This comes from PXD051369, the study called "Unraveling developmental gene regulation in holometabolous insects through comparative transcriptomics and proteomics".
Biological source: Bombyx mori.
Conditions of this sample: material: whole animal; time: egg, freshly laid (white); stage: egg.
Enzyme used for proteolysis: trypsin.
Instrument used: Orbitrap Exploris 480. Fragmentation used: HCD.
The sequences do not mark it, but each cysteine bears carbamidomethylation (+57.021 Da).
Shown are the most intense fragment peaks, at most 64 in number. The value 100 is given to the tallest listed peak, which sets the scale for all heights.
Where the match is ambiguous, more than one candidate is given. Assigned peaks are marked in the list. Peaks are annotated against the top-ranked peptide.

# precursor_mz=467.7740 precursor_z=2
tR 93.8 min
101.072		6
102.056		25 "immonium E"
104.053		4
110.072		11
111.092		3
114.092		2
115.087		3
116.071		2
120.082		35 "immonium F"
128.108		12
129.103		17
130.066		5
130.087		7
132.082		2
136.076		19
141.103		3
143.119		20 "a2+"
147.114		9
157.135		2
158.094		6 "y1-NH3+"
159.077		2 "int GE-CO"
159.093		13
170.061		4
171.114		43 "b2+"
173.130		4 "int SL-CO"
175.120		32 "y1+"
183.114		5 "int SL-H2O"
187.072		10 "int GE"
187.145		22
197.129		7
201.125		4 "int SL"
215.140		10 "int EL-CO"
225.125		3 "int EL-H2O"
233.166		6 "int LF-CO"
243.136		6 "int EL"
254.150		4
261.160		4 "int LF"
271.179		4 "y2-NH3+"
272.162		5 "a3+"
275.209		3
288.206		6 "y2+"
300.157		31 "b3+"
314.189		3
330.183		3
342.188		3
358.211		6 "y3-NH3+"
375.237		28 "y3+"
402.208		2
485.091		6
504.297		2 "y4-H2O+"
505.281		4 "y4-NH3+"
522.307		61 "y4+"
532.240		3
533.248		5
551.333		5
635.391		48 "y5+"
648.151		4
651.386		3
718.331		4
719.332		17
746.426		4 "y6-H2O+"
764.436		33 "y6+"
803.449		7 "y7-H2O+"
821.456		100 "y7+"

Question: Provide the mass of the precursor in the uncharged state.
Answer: 933.533 Da, found by subtracting 1.00728 from the m/z and multiplying the difference by 2.

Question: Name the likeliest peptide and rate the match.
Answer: LGELFSLR
Estimated confidence: 0.99
Next best: none close

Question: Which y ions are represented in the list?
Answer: y1, y2, y3, y4, y5, y6 and y7.